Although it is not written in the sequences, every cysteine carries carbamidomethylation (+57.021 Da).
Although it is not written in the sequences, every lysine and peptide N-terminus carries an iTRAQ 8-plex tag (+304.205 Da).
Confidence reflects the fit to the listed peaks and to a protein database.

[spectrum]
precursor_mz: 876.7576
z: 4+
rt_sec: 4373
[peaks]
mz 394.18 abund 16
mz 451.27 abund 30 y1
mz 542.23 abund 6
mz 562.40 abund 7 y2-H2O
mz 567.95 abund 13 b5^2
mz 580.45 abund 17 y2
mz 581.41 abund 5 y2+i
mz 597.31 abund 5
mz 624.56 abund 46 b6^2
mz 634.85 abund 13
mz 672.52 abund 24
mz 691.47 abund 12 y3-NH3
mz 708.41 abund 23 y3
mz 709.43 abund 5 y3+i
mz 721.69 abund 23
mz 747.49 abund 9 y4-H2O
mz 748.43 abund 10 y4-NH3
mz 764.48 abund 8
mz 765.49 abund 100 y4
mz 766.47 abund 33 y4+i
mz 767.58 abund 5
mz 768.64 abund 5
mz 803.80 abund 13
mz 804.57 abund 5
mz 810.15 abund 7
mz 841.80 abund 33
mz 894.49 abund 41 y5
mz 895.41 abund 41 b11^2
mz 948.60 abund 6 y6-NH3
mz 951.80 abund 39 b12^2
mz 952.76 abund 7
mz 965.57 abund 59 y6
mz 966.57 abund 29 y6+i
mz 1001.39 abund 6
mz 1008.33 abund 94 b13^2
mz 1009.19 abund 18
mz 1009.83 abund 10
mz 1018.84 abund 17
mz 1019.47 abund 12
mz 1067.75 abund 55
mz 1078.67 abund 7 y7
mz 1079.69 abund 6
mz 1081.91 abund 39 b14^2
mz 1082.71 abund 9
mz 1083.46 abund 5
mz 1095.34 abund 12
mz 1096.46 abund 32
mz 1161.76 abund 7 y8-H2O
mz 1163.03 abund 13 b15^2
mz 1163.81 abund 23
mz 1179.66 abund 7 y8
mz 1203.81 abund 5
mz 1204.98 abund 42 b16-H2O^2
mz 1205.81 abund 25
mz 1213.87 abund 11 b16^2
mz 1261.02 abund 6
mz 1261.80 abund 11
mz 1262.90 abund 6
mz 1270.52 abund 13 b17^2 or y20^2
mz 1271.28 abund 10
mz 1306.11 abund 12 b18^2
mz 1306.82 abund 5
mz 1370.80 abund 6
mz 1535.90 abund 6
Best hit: VKQGLLPSLEDLLFYTIAEGQEK
Confidence: 0.99
Chemical formula: C140[13C]21H263N36[15N]3O46; Precursor mass error: -1.2 ppm; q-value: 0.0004; Order taken from the database: V1-L5, P7-D11

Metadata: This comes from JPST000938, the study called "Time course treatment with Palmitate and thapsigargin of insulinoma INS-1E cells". The sample was prepared from Rattus rattus. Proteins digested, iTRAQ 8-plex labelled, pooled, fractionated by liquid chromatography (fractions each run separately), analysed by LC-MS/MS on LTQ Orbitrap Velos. The sample: material: INS-1E insulinoma cells; strain: INS-1E. The peptides result from digestion with trypsin. Which instrument and fragmentation? LTQ Orbitrap Velos and CID. Fragments were measured at unit resolution, so match them within 0.5 m/z.